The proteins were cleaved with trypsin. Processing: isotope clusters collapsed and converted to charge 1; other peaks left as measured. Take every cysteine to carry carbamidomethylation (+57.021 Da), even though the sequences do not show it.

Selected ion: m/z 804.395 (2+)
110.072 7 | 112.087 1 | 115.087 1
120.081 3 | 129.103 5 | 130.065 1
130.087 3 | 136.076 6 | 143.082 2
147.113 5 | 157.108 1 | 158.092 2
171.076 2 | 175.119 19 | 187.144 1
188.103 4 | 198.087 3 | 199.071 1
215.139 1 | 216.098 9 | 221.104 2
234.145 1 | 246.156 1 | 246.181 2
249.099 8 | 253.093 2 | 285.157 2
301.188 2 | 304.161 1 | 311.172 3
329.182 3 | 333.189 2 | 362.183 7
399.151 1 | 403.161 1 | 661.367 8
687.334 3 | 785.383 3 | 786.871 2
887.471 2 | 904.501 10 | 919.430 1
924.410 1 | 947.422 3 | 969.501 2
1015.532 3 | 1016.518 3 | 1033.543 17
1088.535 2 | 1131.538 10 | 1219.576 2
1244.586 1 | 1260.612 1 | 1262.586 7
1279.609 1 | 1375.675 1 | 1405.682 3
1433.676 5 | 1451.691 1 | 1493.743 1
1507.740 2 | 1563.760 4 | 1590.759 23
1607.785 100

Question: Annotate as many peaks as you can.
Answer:
175.119 y1 +R
304.161 y2 +E
661.367 y5 +PLF
904.501 y7 +SR
1033.543 y8 +E
1279.609 y10 +MD
1493.743 y12 +TL
216.098 b2 +NT
329.182 b3 +L
947.422 b8
1433.676 b12
157.108 y1-18
158.092 y1-17
887.471 y7-17
1015.532 y8-18
1016.518 y8-17
1131.538 y9-17
1262.586 y10-17
1375.675 y11-17
198.087 b2-18
199.071 b2-17
311.172 b3-18
188.103 a2
301.188 a3
919.430 a8
1405.682 a12
1607.785 prec
112.087 immonium R-17
120.081 immonium F

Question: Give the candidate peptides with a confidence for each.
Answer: NTLMDESRPLFER, 0.99

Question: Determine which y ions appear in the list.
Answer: y1, y2, y5, y7, y8, y10 and y12.

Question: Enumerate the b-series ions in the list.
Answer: b2, b3, b8 and b12.

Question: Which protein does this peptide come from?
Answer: Deoxyhypusine hydroxylase (LOC118264656, A0A9R0EGP7, Spodoptera frugiperda), residues 168 to 180; the same sequence is also encoded elsewhere (other genes: 1).

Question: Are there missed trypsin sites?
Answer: No, none.